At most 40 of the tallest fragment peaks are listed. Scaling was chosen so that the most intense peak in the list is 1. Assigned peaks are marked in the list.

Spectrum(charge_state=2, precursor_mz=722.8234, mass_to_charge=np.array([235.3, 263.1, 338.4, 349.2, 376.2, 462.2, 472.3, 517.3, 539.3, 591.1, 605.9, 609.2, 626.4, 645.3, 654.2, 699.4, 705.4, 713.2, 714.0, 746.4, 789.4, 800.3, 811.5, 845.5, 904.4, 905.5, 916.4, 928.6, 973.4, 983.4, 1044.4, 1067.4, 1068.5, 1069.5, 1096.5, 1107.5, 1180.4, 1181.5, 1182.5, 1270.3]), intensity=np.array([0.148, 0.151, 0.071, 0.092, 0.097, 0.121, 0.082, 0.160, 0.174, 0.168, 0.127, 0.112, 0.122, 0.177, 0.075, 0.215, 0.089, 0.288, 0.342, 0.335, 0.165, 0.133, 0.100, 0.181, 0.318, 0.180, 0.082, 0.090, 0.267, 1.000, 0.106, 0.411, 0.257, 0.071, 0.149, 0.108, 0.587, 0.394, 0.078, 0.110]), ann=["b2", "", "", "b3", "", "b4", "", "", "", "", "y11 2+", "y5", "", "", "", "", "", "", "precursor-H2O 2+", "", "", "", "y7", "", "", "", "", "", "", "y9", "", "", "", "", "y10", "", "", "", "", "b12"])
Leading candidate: SFNIN(+0.98)GSDAEFSR [0.95]
Error: +3.9 ppm | Matched intensity: 29% | Cleavages seen: 6 of 12 | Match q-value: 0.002 | Stretches of unproven order: S1-F2, N5-G6, S7-D8, A9-S12

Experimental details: Species in the dataset: Bathymodiolus thermophilus and Bathymodiolus azoricus. Experimental condition: material: gill tissue. Proteins were digested with trypsin. Fragments were measured at unit resolution, so match them within 0.5 m/z.